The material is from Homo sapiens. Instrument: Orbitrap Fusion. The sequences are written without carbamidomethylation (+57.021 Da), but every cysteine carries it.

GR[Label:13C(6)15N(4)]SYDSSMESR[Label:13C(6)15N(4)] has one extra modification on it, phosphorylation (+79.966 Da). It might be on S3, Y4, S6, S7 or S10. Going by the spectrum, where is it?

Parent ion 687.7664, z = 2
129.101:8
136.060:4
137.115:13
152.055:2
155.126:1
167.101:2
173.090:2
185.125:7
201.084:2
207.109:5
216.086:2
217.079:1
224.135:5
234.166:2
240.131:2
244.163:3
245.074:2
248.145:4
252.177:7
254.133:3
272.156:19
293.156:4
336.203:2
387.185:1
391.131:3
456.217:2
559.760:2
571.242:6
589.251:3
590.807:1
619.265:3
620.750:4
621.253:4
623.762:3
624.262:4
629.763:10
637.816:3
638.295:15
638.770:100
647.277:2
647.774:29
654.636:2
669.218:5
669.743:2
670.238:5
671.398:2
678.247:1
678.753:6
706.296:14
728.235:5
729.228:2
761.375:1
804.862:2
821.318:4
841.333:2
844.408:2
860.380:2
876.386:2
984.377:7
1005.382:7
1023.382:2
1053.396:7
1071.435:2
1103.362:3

Localized to S3: GR[Label:13C(6)15N(4)]S[Phospho]YDSSMESR[Label:13C(6)15N(4)]. b3+ at 391.131 and y8+ at 984.377 can be matched with the modification on S3, but not with it on Y4. There is a fit between b5+ at 669.218, y6+ at 706.296 and y8+ at 984.377 and S3, and none between b5+ at 669.218, y6+ at 706.296 and y8+ at 984.377 and S6. When tested against b5+ at 669.218, y6+ at 706.296 and y8+ at 984.377, the placement at S3 holds and the placement at S7 does not.

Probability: 99%
Fragment assignments:
- y1+, 185.13
- b2-NH3+, 207.11
- int(ES), 217.08
- b2+, 224.14
- y2+, 272.16
- b3-H3PO4+, 293.16
- b3+, 391.13
- b4-H3PO4+, 456.22
- b5-H3PO4+, 571.24
- y5+, 619.27
- prec-H3PO4++, 638.77
- b5+, 669.22
- prec-H2O++, 678.75
- y6+, 706.30
- y7+, 821.32
- y8+, 984.38
- b9-H3PO4+, 1005.38
- y9-H3PO4+, 1053.40
- b9+, 1103.36